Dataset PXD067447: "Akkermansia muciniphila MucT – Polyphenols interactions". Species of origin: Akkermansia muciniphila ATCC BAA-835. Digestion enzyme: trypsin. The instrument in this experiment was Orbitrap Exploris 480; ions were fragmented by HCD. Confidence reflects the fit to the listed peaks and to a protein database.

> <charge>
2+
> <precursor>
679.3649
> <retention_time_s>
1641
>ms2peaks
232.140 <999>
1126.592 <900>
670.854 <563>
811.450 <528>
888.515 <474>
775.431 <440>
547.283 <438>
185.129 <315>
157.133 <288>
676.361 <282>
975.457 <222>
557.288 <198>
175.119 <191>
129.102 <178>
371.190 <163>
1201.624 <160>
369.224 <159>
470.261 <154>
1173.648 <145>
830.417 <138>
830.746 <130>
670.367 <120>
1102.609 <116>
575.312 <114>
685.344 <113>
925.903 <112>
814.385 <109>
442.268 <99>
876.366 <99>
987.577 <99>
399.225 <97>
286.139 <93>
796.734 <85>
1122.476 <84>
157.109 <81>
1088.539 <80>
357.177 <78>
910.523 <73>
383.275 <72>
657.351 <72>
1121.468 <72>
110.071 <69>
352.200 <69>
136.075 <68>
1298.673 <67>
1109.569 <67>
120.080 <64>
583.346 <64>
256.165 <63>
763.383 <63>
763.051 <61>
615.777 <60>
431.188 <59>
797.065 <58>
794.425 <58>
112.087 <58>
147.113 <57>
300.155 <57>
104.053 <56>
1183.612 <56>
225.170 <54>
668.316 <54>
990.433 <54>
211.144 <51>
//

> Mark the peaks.
232.140 y2
1126.592 b10
670.854 precursor-NH3^2
811.450 b7
547.283 y5
975.457 y9
175.119 y1
1201.624 y11
670.367 precursor-H2O^2
157.109 y1-H2O
1088.539 y10
910.523 b8
383.275 b3
1109.569 b10-NH3
431.188 y4-NH3
794.425 b7-NH3
112.087 immonium R-NH3
1183.612 b11
211.144 int IP

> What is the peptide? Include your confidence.
RIIPCLDVTDGR
Estimated confidence: very high, 99%
Lower-ranked matches: n/a

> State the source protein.
Imidazole glycerol phosphate synthase subunit HisF (hisF, B2UQA2), residues 5 to 16.